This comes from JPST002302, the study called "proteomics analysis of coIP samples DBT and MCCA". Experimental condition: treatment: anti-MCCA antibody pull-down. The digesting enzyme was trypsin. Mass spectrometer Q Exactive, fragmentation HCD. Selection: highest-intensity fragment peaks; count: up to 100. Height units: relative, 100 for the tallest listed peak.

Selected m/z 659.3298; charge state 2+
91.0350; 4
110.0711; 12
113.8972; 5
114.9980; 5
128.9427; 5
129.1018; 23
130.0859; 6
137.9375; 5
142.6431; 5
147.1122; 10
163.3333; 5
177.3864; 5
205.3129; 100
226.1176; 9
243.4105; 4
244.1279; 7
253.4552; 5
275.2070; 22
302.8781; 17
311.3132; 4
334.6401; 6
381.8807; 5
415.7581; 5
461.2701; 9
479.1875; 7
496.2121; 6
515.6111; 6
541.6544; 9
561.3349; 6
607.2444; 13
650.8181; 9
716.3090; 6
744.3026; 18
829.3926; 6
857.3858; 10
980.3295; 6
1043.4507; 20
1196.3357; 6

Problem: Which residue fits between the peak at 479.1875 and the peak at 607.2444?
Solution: Gap of 128.0569 observed, consistent with residue mass 128.0586 for glutamine (Q).

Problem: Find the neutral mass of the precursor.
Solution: 1316.645 Da = 2 × (m/z − 1.00728).

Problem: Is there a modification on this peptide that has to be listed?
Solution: Yes. What should be reported: cyclisation to pyroglutamate on the N-terminus.

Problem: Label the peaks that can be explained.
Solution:
mz,ion
147.1122,y1
275.2070,y2
461.2701,y4
479.1875,b4
607.2444,b5
744.3026,b6
857.3858,b7
1043.4507,b9
129.1018,y1-H2O
130.0859,y1-NH3
716.3090,a6
829.3926,a7
650.8181,prec-NH3^2
496.2121,internal ETHQ
110.0711,H immonium

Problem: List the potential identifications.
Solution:
- (-17.03)-QETHQHLADKK (99%)

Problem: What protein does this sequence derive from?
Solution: Small ribosomal subunit protein uS5m (Mrps5, Q99N87), residues 358 to 368.